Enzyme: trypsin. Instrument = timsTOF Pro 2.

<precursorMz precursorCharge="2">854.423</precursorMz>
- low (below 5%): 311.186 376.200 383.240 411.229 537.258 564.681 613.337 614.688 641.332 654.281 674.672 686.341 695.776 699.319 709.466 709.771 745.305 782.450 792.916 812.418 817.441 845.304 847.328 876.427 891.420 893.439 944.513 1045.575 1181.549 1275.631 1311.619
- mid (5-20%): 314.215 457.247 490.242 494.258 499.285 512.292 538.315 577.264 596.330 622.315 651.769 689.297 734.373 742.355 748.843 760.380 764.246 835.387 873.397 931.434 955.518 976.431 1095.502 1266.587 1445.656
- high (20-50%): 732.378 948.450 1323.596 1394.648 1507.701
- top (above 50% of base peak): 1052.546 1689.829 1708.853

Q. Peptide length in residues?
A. 21 residues in total.

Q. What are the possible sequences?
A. SLLAGGGGFGGGSLSGGGGSR
Chance of being right: 0.99
Next best: none

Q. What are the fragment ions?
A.
376.20,y4
490.24,y6
499.29,b6
577.26,y7
613.34,b8
689.30,y18-NH3 2+
891.42,y11
931.43,y12-NH3
948.45,y12
1095.50,y13
1266.59,y16
1275.63,b16
1323.60,y17
1394.65,y18
1507.70,y19